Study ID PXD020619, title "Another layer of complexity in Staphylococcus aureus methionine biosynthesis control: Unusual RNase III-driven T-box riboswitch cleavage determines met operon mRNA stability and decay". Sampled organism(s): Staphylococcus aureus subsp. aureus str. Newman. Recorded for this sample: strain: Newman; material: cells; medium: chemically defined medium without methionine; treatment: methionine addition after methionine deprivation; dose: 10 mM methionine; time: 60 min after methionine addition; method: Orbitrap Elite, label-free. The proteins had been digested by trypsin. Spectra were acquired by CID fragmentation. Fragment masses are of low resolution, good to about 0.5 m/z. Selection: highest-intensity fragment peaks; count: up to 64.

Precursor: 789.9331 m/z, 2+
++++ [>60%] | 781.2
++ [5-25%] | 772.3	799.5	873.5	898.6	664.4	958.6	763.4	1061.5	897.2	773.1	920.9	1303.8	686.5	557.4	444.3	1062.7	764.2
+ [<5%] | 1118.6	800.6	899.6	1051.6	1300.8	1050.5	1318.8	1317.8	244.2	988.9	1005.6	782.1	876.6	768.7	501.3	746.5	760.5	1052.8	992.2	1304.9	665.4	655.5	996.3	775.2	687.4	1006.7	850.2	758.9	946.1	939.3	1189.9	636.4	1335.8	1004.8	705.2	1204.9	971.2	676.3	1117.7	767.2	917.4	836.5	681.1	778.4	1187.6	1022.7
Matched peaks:
244.2  y2
444.3  y4
501.3  b4-NH3
557.4  y5
664.4  b5-NH3
665.4  b5-NH3 isotope
686.5  y6
687.4  y6 isotope
763.4  b6-NH3
764.2  b6-NH3 isotope
781.2  prec-H2O++
799.5  y7
800.6  y7 isotope
876.6  b7-NH3
898.6  y8
899.6  y8 isotope
1061.5  y9
1062.7  y9 isotope
1118.6  b9-NH3
1303.8  y11
1304.9  y11 isotope
1317.8  b11-H2O
1318.8  b11-NH3
1335.8  b11
Candidate: QFNQYVLEISLPK (0.99)
Chemical formula: C74H115N17O21; Explained intensity: 60%; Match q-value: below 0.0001; Protein: Uncharacterized protein (NWMN_2223, A0A0H3KA32); Location: 45-57; Neutral mass: 1577.852 Da